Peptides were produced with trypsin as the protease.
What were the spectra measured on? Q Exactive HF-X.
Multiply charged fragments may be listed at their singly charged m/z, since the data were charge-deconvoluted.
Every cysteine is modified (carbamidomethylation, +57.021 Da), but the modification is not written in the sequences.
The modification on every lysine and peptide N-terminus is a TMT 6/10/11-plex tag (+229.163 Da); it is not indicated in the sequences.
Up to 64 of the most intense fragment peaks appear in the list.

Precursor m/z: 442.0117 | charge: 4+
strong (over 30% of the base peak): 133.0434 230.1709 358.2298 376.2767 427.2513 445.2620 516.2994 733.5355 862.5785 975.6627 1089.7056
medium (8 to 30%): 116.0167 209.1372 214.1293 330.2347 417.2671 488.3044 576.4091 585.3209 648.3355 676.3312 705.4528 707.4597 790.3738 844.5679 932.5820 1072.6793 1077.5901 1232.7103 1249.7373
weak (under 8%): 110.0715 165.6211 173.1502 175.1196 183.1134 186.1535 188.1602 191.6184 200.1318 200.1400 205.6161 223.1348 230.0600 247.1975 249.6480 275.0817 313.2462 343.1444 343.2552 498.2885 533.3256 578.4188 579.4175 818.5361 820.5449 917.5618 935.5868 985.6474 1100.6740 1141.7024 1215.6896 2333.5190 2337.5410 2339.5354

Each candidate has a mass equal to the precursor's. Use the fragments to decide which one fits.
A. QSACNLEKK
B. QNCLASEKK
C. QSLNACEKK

A, i.e. QSACNLEKK.

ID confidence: confident
Peak assignments: y1 376.2767, y2 733.5355, y3 862.5785, y4 975.6627, y5 1089.7056, y6 1249.7373, b1 358.2298, b2 445.2620, b3 516.2994, b4 676.3312, b5 790.3738, y3-H2O 844.5679, y5-NH3 1072.6793, y6-NH3 1232.7103, b2-H2O 427.2513, b3-H2O 498.2885, a1 330.2347, a2 417.2671, a3 488.3044, a4 648.3355, int CN 275.0817, imm. C(cam) 133.0434, intact tag 230.1709